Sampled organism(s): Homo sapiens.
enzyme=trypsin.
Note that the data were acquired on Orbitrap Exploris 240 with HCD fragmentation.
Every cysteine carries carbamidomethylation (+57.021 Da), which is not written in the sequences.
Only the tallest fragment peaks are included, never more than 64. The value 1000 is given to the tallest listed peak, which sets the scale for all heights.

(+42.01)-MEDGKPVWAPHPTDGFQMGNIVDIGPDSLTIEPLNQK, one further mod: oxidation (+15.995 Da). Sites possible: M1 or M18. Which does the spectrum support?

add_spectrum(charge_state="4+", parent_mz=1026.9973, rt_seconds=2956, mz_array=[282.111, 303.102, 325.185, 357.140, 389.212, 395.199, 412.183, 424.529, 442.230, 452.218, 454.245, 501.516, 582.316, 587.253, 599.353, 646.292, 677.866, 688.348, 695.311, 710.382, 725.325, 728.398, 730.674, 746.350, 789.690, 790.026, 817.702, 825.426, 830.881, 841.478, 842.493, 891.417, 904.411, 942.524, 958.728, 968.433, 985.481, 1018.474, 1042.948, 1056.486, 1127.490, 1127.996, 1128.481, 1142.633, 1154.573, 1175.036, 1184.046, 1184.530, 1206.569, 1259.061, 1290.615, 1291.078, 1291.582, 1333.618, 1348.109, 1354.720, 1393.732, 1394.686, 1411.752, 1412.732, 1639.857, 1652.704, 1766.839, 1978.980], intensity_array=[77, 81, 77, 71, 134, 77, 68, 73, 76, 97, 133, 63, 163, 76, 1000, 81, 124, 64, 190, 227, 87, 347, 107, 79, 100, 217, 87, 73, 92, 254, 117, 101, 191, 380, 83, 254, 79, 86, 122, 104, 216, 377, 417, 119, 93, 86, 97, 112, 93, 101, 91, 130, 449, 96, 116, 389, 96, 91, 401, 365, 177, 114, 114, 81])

Agreement with b16++ at 904.411, b17++ at 968.433 and b9 at 1056.486 is found for M18 but not for M1. The peptide is (+42.01)-MEDGKPVWAPHPTDGFQM(+15.99)GNIVDIGPDSLTIEPLNQK; the site is M18.

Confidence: 99%
Ions assigned: [(303.10, "b2"), (325.19, "int. PLN"), (357.14, "int. GPDS"), (389.21, "y3"), (442.23, "int. NIVD"), (454.25, "int. PVWA"), (582.32, "y5-NH3"), (599.35, "y5"), (677.87, "y12++"), (710.38, "y6-H2O"), (728.40, "y6"), (789.69, "b21+++"), (790.03, "b21+++ M+1"), (830.88, "b15++"), (841.48, "y7"), (904.41, "b16++"), (942.52, "y8"), (968.43, "b17++"), (1056.49, "b9"), (1127.49, "b20++"), (1128.00, "b20++ M+1"), (1142.63, "y10"), (1175.04, "b21-H2O++"), (1184.05, "b21++"), (1290.62, "b11"), (1291.08, "b23++"), (1354.72, "y12"), (1393.73, "y13-H2O"), (1411.75, "y13"), (1639.86, "y15")]